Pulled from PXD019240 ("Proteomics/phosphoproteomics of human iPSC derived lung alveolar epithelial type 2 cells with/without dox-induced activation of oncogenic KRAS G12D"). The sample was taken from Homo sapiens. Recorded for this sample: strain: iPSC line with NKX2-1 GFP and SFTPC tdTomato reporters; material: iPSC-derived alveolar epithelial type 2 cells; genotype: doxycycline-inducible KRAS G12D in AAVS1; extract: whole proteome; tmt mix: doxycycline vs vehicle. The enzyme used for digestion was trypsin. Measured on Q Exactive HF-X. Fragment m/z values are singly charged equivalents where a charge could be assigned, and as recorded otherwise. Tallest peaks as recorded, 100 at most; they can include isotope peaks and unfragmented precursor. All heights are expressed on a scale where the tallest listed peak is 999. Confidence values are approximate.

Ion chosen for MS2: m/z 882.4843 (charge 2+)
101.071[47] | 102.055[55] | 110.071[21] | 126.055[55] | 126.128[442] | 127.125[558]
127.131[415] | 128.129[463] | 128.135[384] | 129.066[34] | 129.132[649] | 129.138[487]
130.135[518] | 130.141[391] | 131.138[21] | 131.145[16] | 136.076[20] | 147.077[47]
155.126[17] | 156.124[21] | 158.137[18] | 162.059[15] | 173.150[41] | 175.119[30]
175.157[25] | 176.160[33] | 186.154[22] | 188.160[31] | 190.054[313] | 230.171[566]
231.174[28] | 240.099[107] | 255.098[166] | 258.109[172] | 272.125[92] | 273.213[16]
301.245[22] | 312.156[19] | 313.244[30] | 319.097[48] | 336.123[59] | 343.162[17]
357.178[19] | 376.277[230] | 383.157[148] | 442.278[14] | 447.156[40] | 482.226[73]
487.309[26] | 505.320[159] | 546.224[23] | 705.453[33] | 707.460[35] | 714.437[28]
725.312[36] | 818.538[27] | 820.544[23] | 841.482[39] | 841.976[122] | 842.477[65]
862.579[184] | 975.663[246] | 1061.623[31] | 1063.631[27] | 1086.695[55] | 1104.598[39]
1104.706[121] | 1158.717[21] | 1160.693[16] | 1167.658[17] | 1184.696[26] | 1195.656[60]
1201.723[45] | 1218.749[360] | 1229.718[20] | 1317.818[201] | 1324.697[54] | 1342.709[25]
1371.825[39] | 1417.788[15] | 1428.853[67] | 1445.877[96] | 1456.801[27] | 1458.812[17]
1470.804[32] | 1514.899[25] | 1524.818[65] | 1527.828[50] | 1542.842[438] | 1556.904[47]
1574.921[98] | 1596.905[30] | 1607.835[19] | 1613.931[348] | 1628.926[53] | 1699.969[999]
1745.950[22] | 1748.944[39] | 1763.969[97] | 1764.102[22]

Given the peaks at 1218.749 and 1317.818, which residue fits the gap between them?
The residue matching the gap of 99.069 is valine (V), residue mass 99.068.

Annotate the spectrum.
101.071 imm(Q), 102.055 imm(E), 126.128 tag reporter, 127.125 tag reporter, 127.131 tag reporter, 128.129 tag reporter, 128.135 tag reporter, 129.132 tag reporter, 129.138 tag reporter, 130.135 tag reporter, 130.141 tag reporter, 131.138 tag reporter, 131.145 tag reporter, 162.059 a_1+, 190.054 b_1+, 230.171 intact tag, 231.174 intact tag M+1, 255.098 b_2-CH4SO+, 319.097 b_2+, 343.162 internal VNE, 357.178 internal EQV, 376.277 y_1+, 383.157 b_3-CH4SO+, 447.156 b_3+, 482.226 b_4-CH4SO+, 487.309 y_2-H2O+, 505.320 y_2+, 546.224 b_4+, 714.437 y_8-H2O++, 725.312 b_6-CH4SO+, 862.579 y_3+, 975.663 y_4+, 1086.695 y_5-H2O+, 1104.706 y_5+, 1195.656 b_8-CH4SO+, 1201.723 y_6-NH3+, 1218.749 y_6+, 1317.818 y_7+, 1324.697 b_9-CH4SO+, 1428.853 y_8-NH3+, 1445.877 y_8+, 1556.904 y_9-H2O+, 1574.921 y_9+, 1763.969 precursor+

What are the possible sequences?
#1 (+42.01)-M(+15.99)EQVNELK(+229.16)EK(+229.16)	almost certain